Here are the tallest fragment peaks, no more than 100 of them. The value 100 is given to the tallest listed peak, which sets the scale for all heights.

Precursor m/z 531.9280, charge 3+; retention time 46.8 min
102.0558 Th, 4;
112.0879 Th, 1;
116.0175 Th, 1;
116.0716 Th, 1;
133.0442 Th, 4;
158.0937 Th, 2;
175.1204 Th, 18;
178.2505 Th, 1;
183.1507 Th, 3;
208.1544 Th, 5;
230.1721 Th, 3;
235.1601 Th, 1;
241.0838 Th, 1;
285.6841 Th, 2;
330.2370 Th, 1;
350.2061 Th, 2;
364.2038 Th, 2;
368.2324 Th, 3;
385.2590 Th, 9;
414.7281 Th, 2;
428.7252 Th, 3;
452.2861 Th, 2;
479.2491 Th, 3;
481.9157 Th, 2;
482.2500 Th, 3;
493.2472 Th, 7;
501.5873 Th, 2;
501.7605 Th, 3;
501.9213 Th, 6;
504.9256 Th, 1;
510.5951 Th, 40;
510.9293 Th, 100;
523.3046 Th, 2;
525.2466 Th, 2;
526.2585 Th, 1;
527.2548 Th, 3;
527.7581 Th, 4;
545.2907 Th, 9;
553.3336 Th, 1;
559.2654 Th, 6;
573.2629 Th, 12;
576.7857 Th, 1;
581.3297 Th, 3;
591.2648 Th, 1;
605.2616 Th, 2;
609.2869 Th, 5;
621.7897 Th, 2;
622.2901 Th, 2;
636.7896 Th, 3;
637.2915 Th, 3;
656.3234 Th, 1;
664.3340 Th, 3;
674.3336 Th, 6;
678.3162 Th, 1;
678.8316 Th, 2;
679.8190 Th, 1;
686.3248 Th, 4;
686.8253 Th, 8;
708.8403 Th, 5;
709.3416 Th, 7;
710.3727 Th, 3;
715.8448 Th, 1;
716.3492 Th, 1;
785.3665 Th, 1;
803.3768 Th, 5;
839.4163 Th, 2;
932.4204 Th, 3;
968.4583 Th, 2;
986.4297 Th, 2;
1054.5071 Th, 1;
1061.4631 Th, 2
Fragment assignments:
510.5951	parent-CH4SO³⁺
175.1204	y1
545.2907	y4
385.2590	y3
674.3336	y5
803.3768	y6
609.2869	y9²⁺
102.0558	imm E
133.0442	imm C(cam)
932.4204	y7
368.2324	y3-NH3
230.1721	cleaved tag
1061.4631	y8
158.0937	y1-NH3
605.2616	b7²⁺
525.2466	b6²⁺
656.3234	y5-H2O
785.3665	y6-H2O
112.0879	imm R-NH3
Sequence: (tmt)-M(ox)REEEEC(cam)PIR
Assignment confidence: secure, 99%
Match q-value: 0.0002
Protein match: Deoxyguanosinetriphosphate triphosphohydrolase (Dhaf_4219, B8FTY4)
Protein's organism: Desulfitobacterium hafniense
Measured neutral mass: 1592.762 Da
Residues whose order the peaks leave open: P8-I9

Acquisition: Sample: Desulfitobacterium hafniense DCB-2. Sample details: strain: DCB-2; material: cells; extract: OFF-Gel peptide fraction; fraction: 02. Protease: trypsin. Fragmentation by HCD; spectra measured on Orbitrap Fusion Lumos.